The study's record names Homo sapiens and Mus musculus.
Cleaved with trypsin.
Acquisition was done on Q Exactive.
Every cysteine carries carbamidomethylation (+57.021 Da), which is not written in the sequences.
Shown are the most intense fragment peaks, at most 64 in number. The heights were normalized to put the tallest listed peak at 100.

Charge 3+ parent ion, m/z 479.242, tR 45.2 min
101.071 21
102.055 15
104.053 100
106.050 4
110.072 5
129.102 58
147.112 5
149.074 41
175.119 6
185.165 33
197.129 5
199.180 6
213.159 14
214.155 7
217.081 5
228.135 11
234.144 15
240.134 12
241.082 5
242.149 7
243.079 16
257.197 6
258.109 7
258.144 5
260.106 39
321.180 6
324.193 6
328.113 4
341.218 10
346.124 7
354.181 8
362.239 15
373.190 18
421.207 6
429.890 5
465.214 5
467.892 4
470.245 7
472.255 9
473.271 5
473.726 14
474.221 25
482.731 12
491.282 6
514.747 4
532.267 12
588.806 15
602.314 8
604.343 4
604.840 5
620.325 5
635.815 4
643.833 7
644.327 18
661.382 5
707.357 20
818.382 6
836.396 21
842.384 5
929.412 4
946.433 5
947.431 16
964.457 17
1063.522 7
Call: MQLVQESEEKKS
Probability: 99%
Mods: none | Calculated monoisotopic mass: 1434.7024 Da | Intensity explained: 75% | Bonds covered: 10 of 11 | Protein's organism: Homo sapiens
Fragment ions:
101.071 21 immonium Q
102.055 15 immonium E
104.053 100 immonium M
106.050 4 y1
110.072 5 unknown
129.102 58 unknown
147.112 5 unknown
149.074 41 unknown
175.119 6 unknown
185.165 33 int LV-CO
197.129 5 unknown
199.180 6 unknown
213.159 14 int LV
214.155 7 int QL-CO
217.081 5 int ES
228.135 11 int VQ
234.144 15 y2
240.134 12 int EK-H2O
241.082 5 unknown
242.149 7 int QL
243.079 16 b2-NH3
257.197 6 int KK
258.109 7 int QE
258.144 5 int EK
260.106 39 b2
321.180 6 unknown
324.193 6 unknown
328.113 4 int ESE-H2O
341.218 10 int QLV
346.124 7 int ESE
354.181 8 y6²⁺
362.239 15 y3
373.190 18 b3
421.207 6 unknown
429.890 5 unknown
465.214 5 unknown
467.892 4 unknown
470.245 7 unknown
472.255 9 b4
473.271 5 y4-H2O
473.726 14 y8-H2O²⁺
474.221 25 y8-NH3²⁺
482.731 12 y8²⁺
491.282 6 y4
514.747 4 unknown
532.267 12 y9²⁺
588.806 15 y10²⁺
602.314 8 y5-H2O
604.343 4 unknown
604.840 5 unknown
620.325 5 y5
635.815 4 unknown
643.833 7 y11-H2O²⁺
644.327 18 y11-NH3²⁺
661.382 5 unknown
707.357 20 y6
818.382 6 y7-H2O
836.396 21 y7
842.384 5 unknown
929.412 4 unknown
946.433 5 unknown
947.431 16 y8-NH3
964.457 17 y8
1063.522 7 y9